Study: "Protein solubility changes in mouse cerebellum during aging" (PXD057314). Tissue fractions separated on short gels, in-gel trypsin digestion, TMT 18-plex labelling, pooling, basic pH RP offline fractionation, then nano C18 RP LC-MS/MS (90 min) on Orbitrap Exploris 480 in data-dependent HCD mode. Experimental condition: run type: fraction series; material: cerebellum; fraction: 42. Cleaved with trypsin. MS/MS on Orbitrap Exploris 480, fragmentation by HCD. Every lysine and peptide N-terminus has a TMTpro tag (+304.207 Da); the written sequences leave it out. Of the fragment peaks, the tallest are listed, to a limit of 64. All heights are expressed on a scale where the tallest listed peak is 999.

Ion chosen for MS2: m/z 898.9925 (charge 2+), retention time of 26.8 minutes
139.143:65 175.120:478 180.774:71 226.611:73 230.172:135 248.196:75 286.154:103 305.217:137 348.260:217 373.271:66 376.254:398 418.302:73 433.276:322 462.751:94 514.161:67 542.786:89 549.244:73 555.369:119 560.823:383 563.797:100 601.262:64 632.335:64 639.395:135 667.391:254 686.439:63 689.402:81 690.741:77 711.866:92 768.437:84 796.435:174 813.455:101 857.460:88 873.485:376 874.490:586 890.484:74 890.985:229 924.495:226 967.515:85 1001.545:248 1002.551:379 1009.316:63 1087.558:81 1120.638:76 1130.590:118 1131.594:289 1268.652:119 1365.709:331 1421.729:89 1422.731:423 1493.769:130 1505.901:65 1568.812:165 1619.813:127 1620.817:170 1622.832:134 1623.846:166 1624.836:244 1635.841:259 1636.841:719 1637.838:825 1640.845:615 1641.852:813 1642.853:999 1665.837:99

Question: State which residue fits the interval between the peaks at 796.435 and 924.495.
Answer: The spacing of 128.060 matches glutamine (Q), whose residue mass is 128.059.

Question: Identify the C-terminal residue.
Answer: That is arginine (R).

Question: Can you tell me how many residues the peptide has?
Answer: Residue count: 14.

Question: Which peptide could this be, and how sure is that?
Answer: AGPHEQPSATTLQR
Match probability: 0.99

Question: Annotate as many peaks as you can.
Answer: {"175.120": "y1", "689.402": "y6", "873.485": "y8", "1001.545": "y9", "1130.590": "y10", "1421.729": "y13", "376.254": "b1", "433.276": "b2", "667.391": "b4", "796.435": "b5", "924.495": "b6", "286.154": "y2-NH3", "348.260": "a1", "639.395": "a4", "768.437": "a5", "890.484": "p-NH3 2+", "305.217": "cleaved tag"}

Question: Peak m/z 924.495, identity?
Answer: The peak at m/z 924.495 is b6: the first 6 residues (AGPHEQ), charge 1+.

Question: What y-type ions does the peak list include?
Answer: y1, y6, y8, y9, y10 and y13.